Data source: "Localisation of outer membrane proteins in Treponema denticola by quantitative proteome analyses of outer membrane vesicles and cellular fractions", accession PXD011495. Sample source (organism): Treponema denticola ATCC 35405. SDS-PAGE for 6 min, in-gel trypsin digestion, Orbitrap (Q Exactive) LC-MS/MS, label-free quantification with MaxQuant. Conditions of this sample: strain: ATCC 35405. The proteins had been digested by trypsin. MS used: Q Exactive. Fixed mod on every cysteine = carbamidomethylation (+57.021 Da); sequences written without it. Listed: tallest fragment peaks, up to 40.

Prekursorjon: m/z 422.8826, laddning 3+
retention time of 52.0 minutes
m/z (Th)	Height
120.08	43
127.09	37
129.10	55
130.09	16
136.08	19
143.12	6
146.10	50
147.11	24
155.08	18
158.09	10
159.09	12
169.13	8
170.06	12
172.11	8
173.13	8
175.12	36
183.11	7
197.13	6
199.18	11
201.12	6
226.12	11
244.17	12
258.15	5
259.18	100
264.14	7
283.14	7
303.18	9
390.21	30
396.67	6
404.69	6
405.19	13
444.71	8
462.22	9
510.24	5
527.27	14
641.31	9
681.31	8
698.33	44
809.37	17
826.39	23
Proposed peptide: [Delta:H(2)C(2)]-FIGPQGNHSQR - 85%
Monoisotopic mass: 1265.6265 Da | Error: -0.4 ppm | Bond coverage: 8 of 10 | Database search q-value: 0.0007 | Protein match: Oligopeptide/dipeptide ABC transporter, periplasmic peptide-binding protein, putative (TDE_0985, Q73P15) | Location: 103-113 | Species: Treponema denticola | Neutral mass: 1265.626 Da | Order not shown by the fragments: F1-G3
Matched peaks:
* 120.08 = imm(F)
* 127.09 = internal-GP-CO
* 146.10 = a1
* 155.08 = internal-GP
* 158.09 = y1-NH3
* 175.12 = y1
* 226.12 = internal-PQ
* 259.18 = a2
* 264.14 = y4++
* 283.14 = internal-GPQ
* 303.18 = y2
* 390.21 = y3
* 404.69 = y7-H2O++
* 405.19 = y7-NH3++
* 462.22 = y8++
* 510.24 = y4-NH3
* 527.27 = y4
* 641.31 = y5
* 681.31 = y6-NH3
* 698.33 = y6
* 809.37 = y7-NH3
* 826.39 = y7